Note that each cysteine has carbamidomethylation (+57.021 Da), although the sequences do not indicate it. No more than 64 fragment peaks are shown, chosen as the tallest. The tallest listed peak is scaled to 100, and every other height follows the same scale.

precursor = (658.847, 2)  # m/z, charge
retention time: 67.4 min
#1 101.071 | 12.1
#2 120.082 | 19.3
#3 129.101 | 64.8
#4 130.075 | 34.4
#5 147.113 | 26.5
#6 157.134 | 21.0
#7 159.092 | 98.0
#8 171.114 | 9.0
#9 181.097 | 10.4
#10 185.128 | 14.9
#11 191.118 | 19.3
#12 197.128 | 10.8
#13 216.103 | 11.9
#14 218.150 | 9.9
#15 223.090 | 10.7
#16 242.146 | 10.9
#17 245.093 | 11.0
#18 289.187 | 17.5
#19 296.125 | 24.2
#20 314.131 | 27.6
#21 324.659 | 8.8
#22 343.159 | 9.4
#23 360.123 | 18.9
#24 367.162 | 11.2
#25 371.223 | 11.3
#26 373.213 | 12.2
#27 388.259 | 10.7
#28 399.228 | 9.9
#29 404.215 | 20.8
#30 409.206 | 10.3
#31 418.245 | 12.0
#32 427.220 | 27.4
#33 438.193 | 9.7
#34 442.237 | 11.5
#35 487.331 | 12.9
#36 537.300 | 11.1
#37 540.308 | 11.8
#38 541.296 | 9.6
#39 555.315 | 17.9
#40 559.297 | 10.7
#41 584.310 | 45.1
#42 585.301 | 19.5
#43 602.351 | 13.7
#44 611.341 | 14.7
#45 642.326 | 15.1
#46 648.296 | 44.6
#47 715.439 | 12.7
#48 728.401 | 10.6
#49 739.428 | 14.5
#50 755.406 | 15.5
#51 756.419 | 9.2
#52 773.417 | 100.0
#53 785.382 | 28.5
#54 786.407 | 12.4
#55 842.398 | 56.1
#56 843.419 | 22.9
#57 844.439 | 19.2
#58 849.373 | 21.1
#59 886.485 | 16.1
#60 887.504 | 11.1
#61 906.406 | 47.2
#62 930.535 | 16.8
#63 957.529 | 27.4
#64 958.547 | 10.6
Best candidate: EAWSQIDVQLK
Confidence: secure, 99%
Not ruled out: -
Modifications: none | Molecular formula: C59H93N15O19 | Intensity explained: 16% | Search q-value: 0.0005 | Taxon: Streptococcus pneumoniae | Precursor neutral mass: 1315.679 Da
Peak annotations: 159.092 imm. W, 147.113 y1, 930.535 y8, 602.351 y5, 487.331 y4, 715.439 y6, 101.071 imm. Q, 371.223 y3-NH3, 388.259 y3

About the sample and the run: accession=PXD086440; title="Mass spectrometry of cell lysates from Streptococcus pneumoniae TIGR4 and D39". Organisms in this study: Streptococcus pneumoniae TIGR4 and Streptococcus pneumoniae D39. Cleaved with trypsin. Instrument | Q Exactive HF.